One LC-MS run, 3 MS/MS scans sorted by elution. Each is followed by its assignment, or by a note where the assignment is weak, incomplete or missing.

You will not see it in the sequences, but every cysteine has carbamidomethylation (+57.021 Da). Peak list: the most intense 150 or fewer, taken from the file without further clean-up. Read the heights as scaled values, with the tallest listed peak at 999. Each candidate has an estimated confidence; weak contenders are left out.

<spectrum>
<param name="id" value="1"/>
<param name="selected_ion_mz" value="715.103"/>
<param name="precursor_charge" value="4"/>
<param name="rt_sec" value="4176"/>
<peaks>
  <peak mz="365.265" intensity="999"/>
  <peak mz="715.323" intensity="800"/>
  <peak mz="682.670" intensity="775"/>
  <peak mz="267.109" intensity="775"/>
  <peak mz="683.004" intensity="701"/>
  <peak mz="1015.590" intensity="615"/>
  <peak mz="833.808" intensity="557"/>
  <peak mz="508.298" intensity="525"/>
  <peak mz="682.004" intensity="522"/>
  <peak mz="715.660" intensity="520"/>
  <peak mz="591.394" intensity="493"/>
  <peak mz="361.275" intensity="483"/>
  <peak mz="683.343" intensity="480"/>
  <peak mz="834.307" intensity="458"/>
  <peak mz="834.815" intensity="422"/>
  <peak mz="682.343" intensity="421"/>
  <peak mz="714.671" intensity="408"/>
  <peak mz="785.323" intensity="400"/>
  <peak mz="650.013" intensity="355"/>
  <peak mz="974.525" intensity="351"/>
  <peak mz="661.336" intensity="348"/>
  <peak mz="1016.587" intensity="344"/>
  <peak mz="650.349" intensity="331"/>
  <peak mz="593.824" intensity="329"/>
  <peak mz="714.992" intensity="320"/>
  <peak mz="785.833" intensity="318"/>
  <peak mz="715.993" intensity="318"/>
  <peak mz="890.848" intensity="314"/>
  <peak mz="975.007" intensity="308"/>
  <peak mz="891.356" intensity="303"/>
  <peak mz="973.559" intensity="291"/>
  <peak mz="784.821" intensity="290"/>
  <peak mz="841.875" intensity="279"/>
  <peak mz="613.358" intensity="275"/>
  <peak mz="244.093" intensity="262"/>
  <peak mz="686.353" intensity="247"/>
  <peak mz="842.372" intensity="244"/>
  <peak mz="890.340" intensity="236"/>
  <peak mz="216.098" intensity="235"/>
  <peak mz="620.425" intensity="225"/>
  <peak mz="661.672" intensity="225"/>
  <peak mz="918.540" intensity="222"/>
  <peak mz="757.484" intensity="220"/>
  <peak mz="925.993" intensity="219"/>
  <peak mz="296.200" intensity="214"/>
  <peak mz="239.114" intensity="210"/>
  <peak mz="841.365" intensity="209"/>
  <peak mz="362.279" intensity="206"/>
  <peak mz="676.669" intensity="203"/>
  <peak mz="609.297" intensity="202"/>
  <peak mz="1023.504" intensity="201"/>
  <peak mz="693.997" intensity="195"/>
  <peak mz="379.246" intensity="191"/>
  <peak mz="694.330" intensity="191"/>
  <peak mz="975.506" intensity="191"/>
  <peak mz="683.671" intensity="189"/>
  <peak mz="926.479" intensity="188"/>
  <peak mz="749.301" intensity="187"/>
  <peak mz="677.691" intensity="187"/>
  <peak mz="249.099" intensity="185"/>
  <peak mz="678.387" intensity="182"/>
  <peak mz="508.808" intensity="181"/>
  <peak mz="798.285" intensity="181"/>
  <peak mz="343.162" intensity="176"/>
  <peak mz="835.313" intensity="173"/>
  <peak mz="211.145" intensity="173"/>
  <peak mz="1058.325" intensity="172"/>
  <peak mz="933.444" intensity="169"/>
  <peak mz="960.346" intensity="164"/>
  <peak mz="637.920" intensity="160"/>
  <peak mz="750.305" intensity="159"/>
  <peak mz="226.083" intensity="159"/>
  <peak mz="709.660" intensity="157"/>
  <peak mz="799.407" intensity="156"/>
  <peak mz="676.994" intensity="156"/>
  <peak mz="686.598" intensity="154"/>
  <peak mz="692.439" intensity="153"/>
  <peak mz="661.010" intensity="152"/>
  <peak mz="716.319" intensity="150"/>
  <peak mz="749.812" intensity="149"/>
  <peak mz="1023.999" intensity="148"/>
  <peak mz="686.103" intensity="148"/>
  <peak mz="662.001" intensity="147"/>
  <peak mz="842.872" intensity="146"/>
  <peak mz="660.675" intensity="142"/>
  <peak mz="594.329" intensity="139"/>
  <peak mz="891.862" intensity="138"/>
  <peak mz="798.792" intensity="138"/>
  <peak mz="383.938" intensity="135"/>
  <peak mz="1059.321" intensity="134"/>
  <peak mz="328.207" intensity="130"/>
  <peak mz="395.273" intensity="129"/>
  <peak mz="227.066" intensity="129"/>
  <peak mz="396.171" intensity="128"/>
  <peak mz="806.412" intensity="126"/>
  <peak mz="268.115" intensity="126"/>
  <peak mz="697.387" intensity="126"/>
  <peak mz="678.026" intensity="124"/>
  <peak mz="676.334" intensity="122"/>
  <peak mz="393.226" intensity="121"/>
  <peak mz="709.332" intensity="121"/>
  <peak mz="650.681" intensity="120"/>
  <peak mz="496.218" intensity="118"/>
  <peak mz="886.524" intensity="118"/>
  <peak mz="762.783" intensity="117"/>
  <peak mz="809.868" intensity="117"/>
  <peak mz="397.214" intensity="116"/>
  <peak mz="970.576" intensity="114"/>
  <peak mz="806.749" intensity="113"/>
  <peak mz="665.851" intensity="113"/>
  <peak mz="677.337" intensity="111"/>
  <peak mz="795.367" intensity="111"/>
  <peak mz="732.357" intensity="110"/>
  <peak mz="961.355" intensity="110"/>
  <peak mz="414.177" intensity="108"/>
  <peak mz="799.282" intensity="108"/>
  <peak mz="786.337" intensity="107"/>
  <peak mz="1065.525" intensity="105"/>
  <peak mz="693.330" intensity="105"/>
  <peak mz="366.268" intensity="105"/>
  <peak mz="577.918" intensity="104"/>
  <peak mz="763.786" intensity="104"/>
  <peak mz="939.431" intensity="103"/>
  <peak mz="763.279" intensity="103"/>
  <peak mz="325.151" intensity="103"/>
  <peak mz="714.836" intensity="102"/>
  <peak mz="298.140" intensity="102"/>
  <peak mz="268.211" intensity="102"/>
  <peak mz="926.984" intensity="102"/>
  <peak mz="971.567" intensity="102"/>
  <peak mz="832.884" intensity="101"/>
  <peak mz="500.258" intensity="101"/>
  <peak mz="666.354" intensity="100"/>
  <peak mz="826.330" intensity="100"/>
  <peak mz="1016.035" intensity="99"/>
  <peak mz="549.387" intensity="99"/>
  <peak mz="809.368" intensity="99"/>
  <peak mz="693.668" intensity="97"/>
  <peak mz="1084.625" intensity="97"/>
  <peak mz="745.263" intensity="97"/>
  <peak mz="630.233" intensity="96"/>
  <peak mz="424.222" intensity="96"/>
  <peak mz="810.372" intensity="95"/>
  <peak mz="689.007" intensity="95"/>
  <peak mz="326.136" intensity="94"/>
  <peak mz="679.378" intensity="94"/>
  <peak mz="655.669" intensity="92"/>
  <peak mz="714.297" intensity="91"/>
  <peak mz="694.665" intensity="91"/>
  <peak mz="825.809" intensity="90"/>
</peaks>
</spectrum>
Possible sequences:
#1 QDVVGK(+4.03)T(+79.97)PPSTTVGSHS(+79.97)PPETPVLTR(+6.02) (50%)
#2 QDVVGK(+4.03)T(+79.97)PPSTTVGS(+79.97)HSPPETPVLTR(+6.02) (15%)
#3 QDVVGK(+4.03)T(+79.97)PPS(+79.97)TTVGSHSPPETPVLTR(+6.02) (10%)
#4 QDVVGK(+4.03)T(+79.97)PPSTT(+79.97)VGSHSPPETPVLTR(+6.02) (5%)
The doubt is over which residue is modified.
Protein: MYND-type zinc finger-containing chromatin reader ZMYND8 (ZMYND8, Q9ULU4)
Protein positions: 740-765
Precursor neutral mass: 2856.383 Da
Assigned peaks (best match): 216.098 a(2), 226.083 b(2)-H2O, 227.066 b(2)-NH3, 244.093 b(2), 296.200 y(5) 2+, 325.151 b(3)-H2O, 326.136 b(3)-NH3, 343.162 b(3), 395.273 y(3), 424.222 b(4)-H2O, 508.298 y(9) 2+, 591.394 y(5), 613.358 b(6)-H2O, 682.670 y(19) 3+, 683.004 y(19) 3+ isotope, 683.343 y(19) 3+ 2nd isotope, 683.671 y(19) 3+ 3rd isotope, 692.439 y(6), 732.357 y(13) 2+, 795.367 b(7)-NH3, 918.540 y(8), 925.993 y(18)-H3PO4 2+, 974.525 y(19)-H3PO4 2+, 1015.590 y(9), 1016.587 y(9) isotope, 1023.504 y(19) 2+, 1023.999 y(19) 2+ isotope

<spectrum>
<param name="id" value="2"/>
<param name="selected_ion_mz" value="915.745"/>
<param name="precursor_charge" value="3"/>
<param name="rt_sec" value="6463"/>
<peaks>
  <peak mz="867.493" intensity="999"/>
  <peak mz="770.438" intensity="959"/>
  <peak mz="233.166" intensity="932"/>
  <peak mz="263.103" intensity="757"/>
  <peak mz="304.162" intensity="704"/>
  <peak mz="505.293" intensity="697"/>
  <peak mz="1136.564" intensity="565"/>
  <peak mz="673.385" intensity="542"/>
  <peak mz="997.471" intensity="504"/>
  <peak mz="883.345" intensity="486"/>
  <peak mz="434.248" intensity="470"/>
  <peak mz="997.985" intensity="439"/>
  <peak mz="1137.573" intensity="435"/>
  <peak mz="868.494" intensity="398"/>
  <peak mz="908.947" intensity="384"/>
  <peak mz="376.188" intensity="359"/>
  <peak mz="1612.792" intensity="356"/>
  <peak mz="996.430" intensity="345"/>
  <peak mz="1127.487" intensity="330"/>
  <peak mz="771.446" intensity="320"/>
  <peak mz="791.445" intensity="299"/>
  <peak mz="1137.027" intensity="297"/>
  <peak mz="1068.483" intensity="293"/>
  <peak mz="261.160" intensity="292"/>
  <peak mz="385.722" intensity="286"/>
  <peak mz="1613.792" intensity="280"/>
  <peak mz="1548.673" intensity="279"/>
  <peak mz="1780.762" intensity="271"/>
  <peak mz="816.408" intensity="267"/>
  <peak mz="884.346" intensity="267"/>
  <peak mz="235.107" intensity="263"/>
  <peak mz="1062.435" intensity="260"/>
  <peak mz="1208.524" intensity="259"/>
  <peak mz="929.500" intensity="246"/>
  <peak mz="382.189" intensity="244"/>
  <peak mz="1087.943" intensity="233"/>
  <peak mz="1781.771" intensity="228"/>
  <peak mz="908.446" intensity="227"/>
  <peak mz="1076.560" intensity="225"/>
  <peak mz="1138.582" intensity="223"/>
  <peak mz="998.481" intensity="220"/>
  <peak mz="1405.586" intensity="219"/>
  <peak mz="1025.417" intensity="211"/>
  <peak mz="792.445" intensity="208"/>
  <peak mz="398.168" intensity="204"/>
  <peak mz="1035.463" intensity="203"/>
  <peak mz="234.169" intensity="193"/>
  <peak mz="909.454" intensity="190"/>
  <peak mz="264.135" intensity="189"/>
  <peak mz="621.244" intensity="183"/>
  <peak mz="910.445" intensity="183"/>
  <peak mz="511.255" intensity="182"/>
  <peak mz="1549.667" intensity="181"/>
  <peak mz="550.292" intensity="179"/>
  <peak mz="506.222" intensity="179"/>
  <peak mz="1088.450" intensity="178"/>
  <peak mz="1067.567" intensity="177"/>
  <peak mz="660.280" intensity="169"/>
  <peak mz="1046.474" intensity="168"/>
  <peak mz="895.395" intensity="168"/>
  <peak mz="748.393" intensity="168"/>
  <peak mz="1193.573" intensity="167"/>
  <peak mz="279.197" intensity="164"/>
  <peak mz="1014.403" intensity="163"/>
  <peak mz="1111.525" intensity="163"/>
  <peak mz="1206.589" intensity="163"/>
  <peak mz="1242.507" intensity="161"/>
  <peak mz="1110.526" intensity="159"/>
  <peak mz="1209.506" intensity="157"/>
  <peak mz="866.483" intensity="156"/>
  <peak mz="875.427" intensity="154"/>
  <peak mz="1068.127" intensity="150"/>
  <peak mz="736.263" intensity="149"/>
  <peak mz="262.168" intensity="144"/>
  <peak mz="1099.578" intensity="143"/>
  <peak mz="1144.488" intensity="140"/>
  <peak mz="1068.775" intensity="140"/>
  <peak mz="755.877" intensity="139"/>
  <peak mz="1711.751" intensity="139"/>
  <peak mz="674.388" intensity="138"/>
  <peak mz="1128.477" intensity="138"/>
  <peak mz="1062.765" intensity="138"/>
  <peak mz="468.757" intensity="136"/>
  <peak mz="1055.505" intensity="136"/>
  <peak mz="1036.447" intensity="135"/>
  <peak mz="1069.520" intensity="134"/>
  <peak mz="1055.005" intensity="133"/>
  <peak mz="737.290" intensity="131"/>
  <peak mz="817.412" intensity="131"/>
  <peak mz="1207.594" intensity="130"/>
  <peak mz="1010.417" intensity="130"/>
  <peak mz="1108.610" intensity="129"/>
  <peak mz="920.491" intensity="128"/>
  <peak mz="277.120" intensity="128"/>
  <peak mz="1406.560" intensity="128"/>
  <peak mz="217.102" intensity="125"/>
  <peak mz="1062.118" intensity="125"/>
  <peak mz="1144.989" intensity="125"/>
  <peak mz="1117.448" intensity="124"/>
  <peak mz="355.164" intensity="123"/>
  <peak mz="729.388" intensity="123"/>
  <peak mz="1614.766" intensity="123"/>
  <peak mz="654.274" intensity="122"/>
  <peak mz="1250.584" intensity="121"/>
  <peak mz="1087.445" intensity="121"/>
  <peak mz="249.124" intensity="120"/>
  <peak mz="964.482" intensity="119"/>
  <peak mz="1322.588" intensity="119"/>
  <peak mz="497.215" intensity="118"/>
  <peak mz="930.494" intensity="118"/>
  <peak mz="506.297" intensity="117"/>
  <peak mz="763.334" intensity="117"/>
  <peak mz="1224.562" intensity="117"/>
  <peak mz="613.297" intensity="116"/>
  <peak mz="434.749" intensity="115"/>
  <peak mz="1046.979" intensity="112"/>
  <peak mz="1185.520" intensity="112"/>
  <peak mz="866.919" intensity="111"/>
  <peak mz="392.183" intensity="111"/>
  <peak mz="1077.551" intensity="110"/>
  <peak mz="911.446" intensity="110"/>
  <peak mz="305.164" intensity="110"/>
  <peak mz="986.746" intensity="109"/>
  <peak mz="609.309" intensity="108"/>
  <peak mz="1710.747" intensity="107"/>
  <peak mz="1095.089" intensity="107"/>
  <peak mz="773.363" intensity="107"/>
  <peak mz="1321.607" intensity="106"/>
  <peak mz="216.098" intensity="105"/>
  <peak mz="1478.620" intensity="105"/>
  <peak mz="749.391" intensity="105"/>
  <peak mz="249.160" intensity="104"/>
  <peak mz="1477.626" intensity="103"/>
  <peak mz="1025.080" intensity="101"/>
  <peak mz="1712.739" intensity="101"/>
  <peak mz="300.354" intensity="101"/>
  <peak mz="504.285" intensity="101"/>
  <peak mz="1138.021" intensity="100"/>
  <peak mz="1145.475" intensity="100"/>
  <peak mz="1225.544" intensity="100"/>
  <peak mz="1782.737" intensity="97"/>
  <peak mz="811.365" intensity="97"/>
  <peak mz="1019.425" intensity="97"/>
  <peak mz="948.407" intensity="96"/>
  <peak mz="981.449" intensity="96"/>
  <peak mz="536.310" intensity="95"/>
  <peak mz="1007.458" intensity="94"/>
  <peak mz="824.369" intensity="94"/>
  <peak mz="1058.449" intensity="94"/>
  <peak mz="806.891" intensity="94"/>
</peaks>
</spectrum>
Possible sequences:
#1 FDIYDPFHPTDEAYS(+79.97)PPPAPEQK(+4.03) (99%)
Bonds covered: 11 of 22
Protein: Splicing factor, arginine/serine-rich 19 (SCAF1, Q9H7N4)
Protein positions: 225-247
Precursor neutral mass: 2744.213 Da
Assigned peaks: 235.107 a(2), 262.168 y(2)-NH3, 263.103 b(2), 279.197 y(2), 355.164 int(PEQ), 376.188 b(3), 382.189 int(PFH), 385.722 y(7) 2+, 392.183 int(DIY), 434.248 y(8) 2+, 434.749 y(8) 2+ isotope, 468.757 y(9)-H3PO4 2+, 497.215 int(DPFH), 505.293 y(4), 506.297 y(4) isotope, 550.292 y(10)-H3PO4 2+, 654.274 b(5), 673.385 y(6), 674.388 y(6) isotope, 770.438 y(7), 771.446 y(7) isotope, 806.891 y(15)-H3PO4 2+, 867.493 y(8), 868.494 y(8) isotope, 875.427 y(16)-H3PO4 2+, 1035.463 b(8), 1046.474 y(18) 2+, 1046.979 y(18) 2+ isotope, 1055.005 y(19)-H3PO4 2+, 1055.505 y(19)-H3PO4 2+ isotope, 1099.578 y(10)-H3PO4, 1185.520 y(20) 2+, 1250.584 y(11)-H2O, 1477.626 b(12), 1478.620 b(12) isotope, 1548.673 b(13), 1549.667 b(13) isotope, 1612.792 y(15)-H3PO4, 1613.792 y(15)-H3PO4 isotope, 1710.747 y(15), 1711.751 y(15) isotope, 1780.762 b(15)-H3PO4, 1781.771 b(15)-H3PO4 isotope

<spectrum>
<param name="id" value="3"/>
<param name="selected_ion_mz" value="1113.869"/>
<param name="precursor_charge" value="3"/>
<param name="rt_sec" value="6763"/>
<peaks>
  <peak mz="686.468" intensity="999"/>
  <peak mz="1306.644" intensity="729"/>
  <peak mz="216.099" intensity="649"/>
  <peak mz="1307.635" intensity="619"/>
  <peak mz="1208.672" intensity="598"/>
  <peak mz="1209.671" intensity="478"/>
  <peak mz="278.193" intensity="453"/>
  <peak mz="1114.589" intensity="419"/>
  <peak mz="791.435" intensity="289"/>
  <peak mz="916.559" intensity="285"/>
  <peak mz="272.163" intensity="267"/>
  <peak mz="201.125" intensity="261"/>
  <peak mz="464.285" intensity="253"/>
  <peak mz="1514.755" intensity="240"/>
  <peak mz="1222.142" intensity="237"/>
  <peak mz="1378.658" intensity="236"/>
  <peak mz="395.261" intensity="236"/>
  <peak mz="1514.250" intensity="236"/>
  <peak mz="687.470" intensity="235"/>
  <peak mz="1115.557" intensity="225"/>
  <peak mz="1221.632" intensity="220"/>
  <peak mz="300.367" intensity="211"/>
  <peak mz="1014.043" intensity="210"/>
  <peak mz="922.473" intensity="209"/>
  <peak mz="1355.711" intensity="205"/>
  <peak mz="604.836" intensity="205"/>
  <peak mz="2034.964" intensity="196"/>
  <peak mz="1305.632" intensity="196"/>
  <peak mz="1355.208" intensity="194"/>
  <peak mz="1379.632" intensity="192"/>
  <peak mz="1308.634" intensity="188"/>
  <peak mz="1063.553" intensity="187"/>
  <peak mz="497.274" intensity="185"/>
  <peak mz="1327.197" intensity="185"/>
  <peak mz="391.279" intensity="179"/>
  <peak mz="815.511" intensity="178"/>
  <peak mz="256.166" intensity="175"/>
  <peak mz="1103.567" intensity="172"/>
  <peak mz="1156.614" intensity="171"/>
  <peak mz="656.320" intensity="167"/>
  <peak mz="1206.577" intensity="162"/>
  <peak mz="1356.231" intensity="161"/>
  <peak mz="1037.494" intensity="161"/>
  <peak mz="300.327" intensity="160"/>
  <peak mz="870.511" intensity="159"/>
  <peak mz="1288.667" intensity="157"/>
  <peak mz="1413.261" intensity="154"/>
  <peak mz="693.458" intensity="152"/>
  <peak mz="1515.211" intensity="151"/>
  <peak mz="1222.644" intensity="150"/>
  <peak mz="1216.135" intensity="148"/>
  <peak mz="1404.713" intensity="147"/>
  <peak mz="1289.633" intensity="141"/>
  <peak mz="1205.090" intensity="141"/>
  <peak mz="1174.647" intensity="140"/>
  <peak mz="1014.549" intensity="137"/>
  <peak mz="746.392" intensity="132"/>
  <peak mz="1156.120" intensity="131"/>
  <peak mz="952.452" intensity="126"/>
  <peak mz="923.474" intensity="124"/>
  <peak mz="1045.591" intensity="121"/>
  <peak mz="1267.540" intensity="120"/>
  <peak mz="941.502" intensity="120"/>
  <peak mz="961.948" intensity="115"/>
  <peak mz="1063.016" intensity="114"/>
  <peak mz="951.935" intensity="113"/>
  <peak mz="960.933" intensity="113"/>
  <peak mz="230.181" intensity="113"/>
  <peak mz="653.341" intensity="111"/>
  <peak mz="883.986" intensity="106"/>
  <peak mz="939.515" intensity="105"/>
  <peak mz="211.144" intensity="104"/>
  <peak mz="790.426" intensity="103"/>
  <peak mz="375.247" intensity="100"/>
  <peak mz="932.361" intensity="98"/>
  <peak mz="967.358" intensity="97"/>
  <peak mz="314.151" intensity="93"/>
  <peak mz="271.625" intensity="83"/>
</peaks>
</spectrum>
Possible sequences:
#1 SQSDDGPIMWVR(+6.02)PGEQMIPTADMPK(+4.03)S(+79.97)PFK(+4.03) (90%)
Bonds covered: 10 of 28
Protein: Lysine-specific demethylase 9 (RSBN1, Q5VWQ0)
Protein positions: 522-550
Precursor neutral mass: 3338.585 Da
Assigned peaks: 216.099 b(2), 395.261 y(3), 464.285 y(4)-H3PO4, 604.836 y(11)-H3PO4 2+, 693.458 y(6)-H3PO4, 791.435 y(6), 922.473 y(7), 923.474 y(7) isotope, 939.515 y(8)-H3PO4, 951.935 b(17)-H2O 2+, 960.933 b(17) 2+, 1037.494 y(8), 1103.567 y(19)-NH3 2+, 1156.120 y(20)-H3PO4 2+, 1156.614 y(20)-H3PO4 2+ isotope, 1205.090 y(20) 2+, 1208.672 y(11)-H3PO4, 1209.671 y(11)-H3PO4 isotope, 1221.632 y(21)-H3PO4 2+, 1222.142 y(21)-H3PO4 2+ isotope, 1222.644 y(21)-H3PO4 2+ 2nd isotope, 1289.633 y(11)-NH3, 1306.644 y(11), 1327.197 y(22) 2+, 1355.208 y(24)-H3PO4 2+, 1355.711 y(24)-H3PO4 2+ isotope, 1378.658 b(12)

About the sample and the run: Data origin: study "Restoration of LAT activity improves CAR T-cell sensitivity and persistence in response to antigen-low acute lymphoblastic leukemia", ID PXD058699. The biological material was derived from Homo sapiens. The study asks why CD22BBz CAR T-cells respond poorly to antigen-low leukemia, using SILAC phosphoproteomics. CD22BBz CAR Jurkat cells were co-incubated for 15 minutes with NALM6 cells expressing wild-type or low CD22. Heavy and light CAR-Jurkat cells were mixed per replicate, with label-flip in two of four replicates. Experimental condition: strain: Jurkat (CD22BBz CAR clone) co-incubated with NALM6; material: cells; time: 15 min co-incubation; extract: phosphopeptides (TiO2 and Fe-NTA enrichment); fraction: high pH fraction 11. The protein sample was treated with trypsin for digestion. MS/MS on Q Exactive HF-X, fragmentation by HCD.